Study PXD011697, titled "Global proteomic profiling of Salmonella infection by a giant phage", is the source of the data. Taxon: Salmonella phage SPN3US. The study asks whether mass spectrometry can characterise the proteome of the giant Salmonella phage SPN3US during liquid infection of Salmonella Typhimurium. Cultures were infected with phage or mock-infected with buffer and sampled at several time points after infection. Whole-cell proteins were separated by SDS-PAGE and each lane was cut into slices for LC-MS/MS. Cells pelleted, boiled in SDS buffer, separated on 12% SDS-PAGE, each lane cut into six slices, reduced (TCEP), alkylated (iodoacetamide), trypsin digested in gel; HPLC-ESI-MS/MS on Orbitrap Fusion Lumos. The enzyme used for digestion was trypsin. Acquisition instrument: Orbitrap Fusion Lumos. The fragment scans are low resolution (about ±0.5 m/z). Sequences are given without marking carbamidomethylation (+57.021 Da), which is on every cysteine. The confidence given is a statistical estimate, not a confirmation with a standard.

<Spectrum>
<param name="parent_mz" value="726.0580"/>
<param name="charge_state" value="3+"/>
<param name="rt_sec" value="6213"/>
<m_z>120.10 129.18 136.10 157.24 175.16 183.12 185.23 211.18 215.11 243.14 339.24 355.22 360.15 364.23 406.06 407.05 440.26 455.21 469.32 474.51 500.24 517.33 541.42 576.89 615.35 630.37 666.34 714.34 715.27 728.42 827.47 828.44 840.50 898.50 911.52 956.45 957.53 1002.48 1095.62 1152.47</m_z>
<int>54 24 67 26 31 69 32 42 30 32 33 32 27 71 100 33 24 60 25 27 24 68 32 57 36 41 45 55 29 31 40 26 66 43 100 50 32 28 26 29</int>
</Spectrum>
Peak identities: {"175.16": "y1 +R", "517.33": "y5", "630.37": "y6 +L", "364.23": "y7 2+ +P", "840.50": "y8 +L", "911.52": "y9 +A", "1095.62": "y11 +AL", "1152.47": "b10", "576.89": "b10 2+", "500.24": "y5-NH3", "120.10": "imm. F", "136.10": "imm. Y"}
Interpretation: GFYNCTPIQALALPLTLAGR
Confidence: probable
Formula: C99H158N26O27S
Theoretical neutral mass: 2175.1510 Da
Backbone bonds with an ion: 8 of 19
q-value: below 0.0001
Measured neutral mass: 2175.152 Da